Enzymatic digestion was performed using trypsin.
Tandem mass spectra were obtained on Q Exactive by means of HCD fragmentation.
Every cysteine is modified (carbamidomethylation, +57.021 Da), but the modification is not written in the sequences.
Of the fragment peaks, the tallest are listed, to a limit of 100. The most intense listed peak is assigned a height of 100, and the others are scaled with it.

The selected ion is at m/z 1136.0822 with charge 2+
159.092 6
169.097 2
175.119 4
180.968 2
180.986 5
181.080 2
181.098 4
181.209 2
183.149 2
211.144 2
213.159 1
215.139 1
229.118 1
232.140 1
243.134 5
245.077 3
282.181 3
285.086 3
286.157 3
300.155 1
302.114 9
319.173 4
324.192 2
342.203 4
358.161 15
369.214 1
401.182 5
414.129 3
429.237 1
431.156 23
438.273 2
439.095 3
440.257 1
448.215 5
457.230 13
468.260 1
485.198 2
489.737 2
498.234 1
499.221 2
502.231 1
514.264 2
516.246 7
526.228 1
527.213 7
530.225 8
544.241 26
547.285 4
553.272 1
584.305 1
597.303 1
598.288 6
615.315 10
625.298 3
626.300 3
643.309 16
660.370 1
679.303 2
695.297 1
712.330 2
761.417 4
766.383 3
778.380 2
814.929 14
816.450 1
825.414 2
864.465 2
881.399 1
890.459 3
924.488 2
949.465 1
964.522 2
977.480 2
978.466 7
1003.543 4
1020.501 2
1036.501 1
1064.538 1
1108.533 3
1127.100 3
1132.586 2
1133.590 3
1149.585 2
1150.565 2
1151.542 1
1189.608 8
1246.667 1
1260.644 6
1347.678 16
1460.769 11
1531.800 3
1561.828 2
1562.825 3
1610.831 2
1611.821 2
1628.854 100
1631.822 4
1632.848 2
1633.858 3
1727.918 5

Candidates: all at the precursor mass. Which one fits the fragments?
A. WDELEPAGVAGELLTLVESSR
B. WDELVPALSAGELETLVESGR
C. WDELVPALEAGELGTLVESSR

Answer: B
How many b and y ions match? 6 for A, 24 for B and 13 for C.

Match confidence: 0.99
Marked peaks: 1628.854: y16, 544.241: b4, 431.156: b3, 643.309: b5, 1347.678: y13, 358.161: internal DEL, 814.929: y16^2, 457.230: internal DELV, 1460.769: y14, 615.315: a5, 302.114: b2, 1189.608: y11, 516.246: a4, 1260.644: y12, 159.092: W immonium, 243.134: internal EL, 448.215: y4, 1727.918: y17, 319.173: y3, 761.417: y7, 547.285: y5, 1003.543: y9, 175.119: y1, 342.203: internal ELV, 890.459: y8, 1531.800: y15, 245.077: internal DE, 282.181: internal PAL, 625.298: b5-18, 169.097: internal PA, 924.488: b8, 1611.821: y16-18 iso1, 864.465: y17^2, 1132.586: y10, 1610.831: y16-18, 324.192: internal ELV-18, 429.237: internal LVES, 215.139: internal TL, 526.228: b4-18, 300.155: internal GEL, 660.370: y6, 232.140: y2, 229.118: internal VE, 213.159: internal LV, 1064.538: b10-18, 369.214: internal PALS